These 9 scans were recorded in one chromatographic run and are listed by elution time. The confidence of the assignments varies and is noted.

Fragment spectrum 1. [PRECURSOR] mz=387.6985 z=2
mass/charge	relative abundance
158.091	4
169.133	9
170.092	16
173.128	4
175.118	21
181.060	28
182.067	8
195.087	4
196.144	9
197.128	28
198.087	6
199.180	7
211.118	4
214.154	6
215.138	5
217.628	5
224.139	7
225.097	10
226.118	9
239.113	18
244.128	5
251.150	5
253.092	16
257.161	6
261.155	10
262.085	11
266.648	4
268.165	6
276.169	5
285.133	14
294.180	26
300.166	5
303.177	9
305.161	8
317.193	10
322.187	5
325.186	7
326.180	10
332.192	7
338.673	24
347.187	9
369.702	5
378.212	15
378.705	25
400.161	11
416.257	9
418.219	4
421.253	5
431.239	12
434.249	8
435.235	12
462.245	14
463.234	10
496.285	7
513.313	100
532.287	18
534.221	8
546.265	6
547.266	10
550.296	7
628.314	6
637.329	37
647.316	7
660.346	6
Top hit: NM(+15.99)PVAAR
Conf.: 99%
Also possible: none
Neutral mass: 773.382 Da
Specificity: one end was not made by the enzyme
Matched peaks: 158.091 (y1-17) | 175.118 (y1) | 198.087 (b2-64) | 257.161 (y5^2) | 262.085 (b2) | 268.165 (int(PVA)) | 300.166 (y3-17) | 317.193 (y3) | 416.257 (y4) | 496.285 (y5-17) | 513.313 (y5) | 660.346 (y6)

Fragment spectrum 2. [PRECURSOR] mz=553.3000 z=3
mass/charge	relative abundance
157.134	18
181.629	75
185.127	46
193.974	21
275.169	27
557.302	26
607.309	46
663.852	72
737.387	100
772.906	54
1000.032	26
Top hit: LAFLESTHDK(+57.02)AIAGK
Conf.: 35%
Also possible: none
Neutral mass: 1656.878 Da
Matched peaks: 157.134 (a2) | 185.127 (b2) | 275.169 (y3) | 607.309 (y11^2) | 663.852 (y12^2) | 737.387 (y13^2) | 772.906 (y14^2)

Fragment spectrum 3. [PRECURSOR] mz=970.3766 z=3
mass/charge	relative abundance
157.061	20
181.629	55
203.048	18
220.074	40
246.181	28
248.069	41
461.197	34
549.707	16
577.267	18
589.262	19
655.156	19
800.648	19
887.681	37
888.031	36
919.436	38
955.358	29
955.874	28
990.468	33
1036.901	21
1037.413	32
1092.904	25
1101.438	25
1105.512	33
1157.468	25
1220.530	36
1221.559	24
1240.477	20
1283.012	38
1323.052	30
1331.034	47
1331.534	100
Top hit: C(+57.02)SPSFEQYDNDDTEDDAGEDKDEVK via the M+1 peak
Conf.: 90%
Also possible: none
Neutral mass: 2908.108 Da (M+1 peak)
Matched peaks: 220.074 (a2) | 246.181 (y2) | 248.069 (b2) | 589.262 (int(PSFEQ)) | 919.436 (y8) | 955.358 (y17^2) | 990.468 (y9) | 1036.901 (y18^2) | 1105.512 (y10) | 1220.530 (y11) | 1331.034 (y23^2) | 1331.534 (y23^2 isotope)

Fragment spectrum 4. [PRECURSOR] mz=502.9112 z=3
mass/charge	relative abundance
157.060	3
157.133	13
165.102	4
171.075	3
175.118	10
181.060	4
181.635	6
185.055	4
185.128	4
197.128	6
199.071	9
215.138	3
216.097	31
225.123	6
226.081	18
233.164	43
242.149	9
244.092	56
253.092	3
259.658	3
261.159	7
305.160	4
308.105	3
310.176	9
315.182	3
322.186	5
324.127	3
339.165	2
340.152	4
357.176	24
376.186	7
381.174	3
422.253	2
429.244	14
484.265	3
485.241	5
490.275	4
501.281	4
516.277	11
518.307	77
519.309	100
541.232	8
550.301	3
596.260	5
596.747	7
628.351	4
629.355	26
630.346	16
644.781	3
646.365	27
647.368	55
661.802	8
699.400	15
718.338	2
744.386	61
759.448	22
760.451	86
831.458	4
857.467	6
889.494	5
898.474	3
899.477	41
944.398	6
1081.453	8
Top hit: ALLQHDFEQDYK
Conf.: 45%
Also possible: none
Neutral mass: 1505.712 Da
Matched peaks: 157.133 (a2) | 185.128 (b2) | 310.176 (y2) | 541.232 (y8^2) | 596.260 (y9-18^2) | 596.747 (y9-17^2) | 661.802 (y10^2) | 718.338 (y11^2) | 944.398 (y7) | 1081.453 (y8)

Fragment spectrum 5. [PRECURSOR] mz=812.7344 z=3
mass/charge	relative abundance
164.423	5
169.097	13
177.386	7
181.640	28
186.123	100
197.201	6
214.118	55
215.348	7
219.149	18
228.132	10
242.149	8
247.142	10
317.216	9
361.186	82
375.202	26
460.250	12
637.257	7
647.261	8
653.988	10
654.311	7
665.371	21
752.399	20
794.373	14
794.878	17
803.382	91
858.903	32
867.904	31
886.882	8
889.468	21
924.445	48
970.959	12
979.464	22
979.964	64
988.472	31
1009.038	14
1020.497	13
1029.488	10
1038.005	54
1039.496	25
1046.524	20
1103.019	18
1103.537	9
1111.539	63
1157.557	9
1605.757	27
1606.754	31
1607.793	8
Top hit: NVFVQLEPTSYHMHSPNHGLK via the M+1 peak
Conf.: 99%
Also possible: none
Neutral mass: 2435.181 Da (M+1 peak)
Matched peaks: 186.123 (a2) | 214.118 (b2) | 219.149 (int(VF-28)) | 228.132 (int(VQ)) | 242.149 (int(QL)) | 247.142 (int(VF)) | 317.216 (y3) | 361.186 (b3) | 375.202 (int(FVQ)) | 460.250 (b4) | 665.371 (y6) | 752.399 (y7) | 794.373 (y14-18^2) | 794.878 (y14-18^2 isotope) | 803.382 (y14^2) | 858.903 (y15-18^2) | 867.904 (y15^2) | 889.468 (y8) | 924.445 (y16^2) | 979.464 (y17-18^2) | 979.964 (y17-17^2) | 988.472 (y17^2) | 1020.497 (y9) | 1029.488 (y18-17^2) | 1038.005 (y18^2) | 1103.019 (y19-17^2) | 1111.539 (y19^2) | 1157.557 (y10) | 1605.757 (y14) | 1606.754 (y14 isotope)

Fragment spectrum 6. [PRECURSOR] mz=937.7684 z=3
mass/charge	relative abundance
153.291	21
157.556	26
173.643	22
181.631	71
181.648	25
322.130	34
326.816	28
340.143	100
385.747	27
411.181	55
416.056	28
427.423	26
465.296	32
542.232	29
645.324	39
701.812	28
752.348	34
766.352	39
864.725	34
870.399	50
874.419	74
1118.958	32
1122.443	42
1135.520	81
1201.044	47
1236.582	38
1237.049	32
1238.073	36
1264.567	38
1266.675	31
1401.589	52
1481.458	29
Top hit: AMHAMANDLTIIQHETC(+57.02)LDN(+0.98)VEQR
Conf.: 35%
Also possible: AMHAMANDLTIIQHETC(+57.02)LDNVEQ(+0.98)R (prob. 5%)
Neutral mass: 2810.283 Da
Matched peaks (first sequence): 322.130 (b3-18) | 340.143 (b3) | 411.181 (b4) | 542.232 (b5) | 874.419 (y7) | 1135.520 (y9) | 1201.044 (y20^2) | 1236.582 (y21^2) | 1264.567 (y10) | 1401.589 (y11)

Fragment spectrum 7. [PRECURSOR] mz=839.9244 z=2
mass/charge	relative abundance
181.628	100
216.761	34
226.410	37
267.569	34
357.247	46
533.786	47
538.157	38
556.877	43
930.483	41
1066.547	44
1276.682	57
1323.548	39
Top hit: C(+57.02)ELPIHGAITDDPIK
Conf.: 55%
Also possible: none
Neutral mass: 1677.834 Da
Matched peaks: 357.247 (y3) | 533.786 (y10^2) | 1066.547 (y10) | 1276.682 (y12)

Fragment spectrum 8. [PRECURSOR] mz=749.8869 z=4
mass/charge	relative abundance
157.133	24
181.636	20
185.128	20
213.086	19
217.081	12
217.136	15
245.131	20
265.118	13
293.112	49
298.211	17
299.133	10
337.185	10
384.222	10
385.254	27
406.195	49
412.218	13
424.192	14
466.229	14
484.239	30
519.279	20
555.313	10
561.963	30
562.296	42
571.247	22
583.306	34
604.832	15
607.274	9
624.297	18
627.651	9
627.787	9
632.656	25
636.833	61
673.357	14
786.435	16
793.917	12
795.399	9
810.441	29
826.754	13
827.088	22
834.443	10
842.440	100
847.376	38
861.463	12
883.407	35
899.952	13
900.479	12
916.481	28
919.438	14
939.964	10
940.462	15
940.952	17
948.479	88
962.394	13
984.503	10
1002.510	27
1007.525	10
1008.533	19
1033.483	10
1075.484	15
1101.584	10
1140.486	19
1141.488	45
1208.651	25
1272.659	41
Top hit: YELLPGLSEVPDPSNIPQM(+15.99)HAGHIPLR
Conf.: 90%
Also possible: none
Neutral mass: 2995.518 Da
Specificity: one end was not made by the enzyme
Matched peaks: 213.086 (int(PD)) | 217.081 (int(SE)) | 265.118 (a2) | 293.112 (b2) | 299.133 (int(PSN)) | 385.254 (y3) | 406.195 (b3) | 412.218 (int(PSNI)) | 484.239 (int(PGLSE)) | 519.279 (b4) | 561.963 (y15^3) | 562.296 (y15^3 isotope) | 583.306 (int(PGLSEV)) | 604.832 (y11-64^2) | 624.297 (int(PDPSNI)) | 632.656 (y17^3) | 636.833 (y11^2) | 673.357 (b6) | 786.435 (b7) | 793.917 (y14^2) | 810.441 (y15-64^2) | 826.754 (y23^3) | 827.088 (y23^3 isotope) | 842.440 (y15^2) | 899.952 (y16^2) | 916.481 (y17-64^2) | 939.964 (y17-17^2) | 940.462 (y17-17^2 isotope) | 948.479 (y17^2) | 984.503 (b9-18) | 1002.510 (b9) | 1101.584 (b10) | 1272.659 (y11)

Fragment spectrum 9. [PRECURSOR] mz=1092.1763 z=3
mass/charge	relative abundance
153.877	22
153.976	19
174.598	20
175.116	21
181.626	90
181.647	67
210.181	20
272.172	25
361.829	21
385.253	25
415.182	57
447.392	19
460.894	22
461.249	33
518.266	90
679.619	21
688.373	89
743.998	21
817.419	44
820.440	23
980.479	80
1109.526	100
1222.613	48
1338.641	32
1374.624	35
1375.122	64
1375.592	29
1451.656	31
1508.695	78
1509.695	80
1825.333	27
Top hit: AAANSAFQGTNTN(+0.98)GAIYLGNDIEYEGLGGQTR
Conf.: 60%
Also possible: AAANSAFQGTN(+0.98)TNGAIYLGNDIEYEGLGGQTR (prob. 10%); AAAN(+0.98)SAFQGTNTNGAIYLGNDIEYEGLGGQTR (prob. 10%)
Neutral mass: 3273.507 Da
Matched peaks (first sequence): 175.116 (y1) | 461.249 (y4) | 518.266 (y5) | 688.373 (y7) | 817.419 (y8) | 980.479 (y9) | 1109.526 (y10) | 1222.613 (y11) | 1451.656 (y13) | 1508.695 (y14) | 1509.695 (y14 isotope)

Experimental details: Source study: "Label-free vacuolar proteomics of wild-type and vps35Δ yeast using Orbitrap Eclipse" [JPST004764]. Sample from Saccharomyces cerevisiae. Vacuole isolation from stationary-phase cells; digestion with the Preomics iST kit; label-free DDA on an Orbitrap Eclipse with FAIMS (-45/-65 V); Proteome Discoverer search against UniProt yeast, 1% FDR. Sample conditions: strain: BY4741; material: isolated vacuoles; genotype: vps35 deletion; time: stationary phase. enzyme=trypsin. Run on Orbitrap Eclipse, fragmented with HCD.